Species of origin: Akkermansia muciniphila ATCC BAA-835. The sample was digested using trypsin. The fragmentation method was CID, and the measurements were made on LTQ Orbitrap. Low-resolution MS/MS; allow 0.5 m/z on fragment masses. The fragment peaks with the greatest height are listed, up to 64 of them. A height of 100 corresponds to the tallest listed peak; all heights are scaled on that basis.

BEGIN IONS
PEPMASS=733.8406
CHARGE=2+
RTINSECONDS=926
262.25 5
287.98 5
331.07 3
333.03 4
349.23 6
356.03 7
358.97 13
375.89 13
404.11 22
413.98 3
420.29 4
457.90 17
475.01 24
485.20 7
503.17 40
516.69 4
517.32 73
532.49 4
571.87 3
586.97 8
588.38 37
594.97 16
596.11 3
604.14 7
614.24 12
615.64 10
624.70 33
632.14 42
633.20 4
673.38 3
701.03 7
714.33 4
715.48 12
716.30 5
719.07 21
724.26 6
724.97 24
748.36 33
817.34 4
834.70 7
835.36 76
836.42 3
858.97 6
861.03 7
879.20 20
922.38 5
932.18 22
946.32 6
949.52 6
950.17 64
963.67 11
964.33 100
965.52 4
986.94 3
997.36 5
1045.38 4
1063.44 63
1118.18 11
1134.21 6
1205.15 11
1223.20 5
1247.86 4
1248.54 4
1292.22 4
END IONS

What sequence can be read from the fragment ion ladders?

Precursor m/z 733.8406 at 2+ works out to 1465.667 Da neutral mass.

Series: y; read from: C-terminus; start: water plus a proton (19.018):
y2 262.25: +243.23 = a mass that would fit D + K/Q, or E + N, or G + W, or R + S
y3 349.23: +86.98 = S
y4 420.29: +71.06 = A
y5 517.32: +97.03 = P
y6 588.38: +71.06 = A
y7 748.36: +159.98 = C(+57.02)
y8 835.36: +87.00 = S
y9 964.33: +128.97 = E
y10 1063.44: +99.11 = V
y? 1248.54: +185.10 = a mass that would fit A + N, or G + K/Q
Difference between MH+ and the last y ion: 218.13 = a mass that would fit A + F, or A + M(+15.99), or M + S

The b ladder begins at 1.007 (a proton) and is read from the N-terminus:
b? 333.03: +332.02 = residues not identified by this step
b? 404.11: +71.08 = A
b? 503.17: +99.06 = V
b? 632.14: +128.97 = E
b? 719.07: +86.93 = S
b? 879.20: +160.13 = C(+57.02)
b? 950.17: +70.97 = A
b? 1118.18: +168.01 = a mass that would fit A + P
From: last b ion; to: whole peptide (MH+ - H2O); difference: 330.48 = residues not identified by this step

b 333.03 plus y 1248.54 differs from the neutral mass plus two protons by 113.89 = perhaps N, or G + G

Sequence with mass gaps: (218.13 Da)(113.89 Da)AVESC(+57.02)APAS(243.23 Da).

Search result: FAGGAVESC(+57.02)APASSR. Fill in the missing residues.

- FA: calculated 218.106, observed 218.13
- GG: calculated 114.043, observed 113.89
- SR: calculated 243.133, observed 243.23
Total: 1465.662 Da calculated, 1465.667 Da from the precursor.

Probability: 99%
Annotated peaks: {"262.25": "y(2) +SR", "349.23": "y(3) +S", "420.29": "y(4) +A", "517.32": "y(5) +P", "588.38": "y(6) +A", "748.36": "y(7) +C(+57.02)", "835.36": "y(8) +S", "964.33": "y(9) +E", "1063.44": "y(10) +V", "1248.54": "y(13) +GGA", "624.70": "y(13)++", "333.03": "b(4)", "404.11": "b(5) +A", "503.17": "b(6) +V", "632.14": "b(7) +E", "719.07": "b(8) +S", "879.20": "b(9) +C(+57.02)", "950.17": "b(10) +A", "1118.18": "b(12) +PA", "331.07": "y(3)-H2O", "817.34": "y(8)-H2O", "946.32": "y(9)-H2O", "1045.38": "y(10)-H2O", "615.64": "y(13)-H2O++", "485.20": "b(6)-H2O", "614.24": "b(7)-H2O", "932.18": "b(10)-H2O", "475.01": "a(6)", "922.38": "a(10)", "724.97": "prec-H2O++", "633.20": "b(7) isotope", "836.42": "y(8) isotope", "965.52": "y(9) isotope"}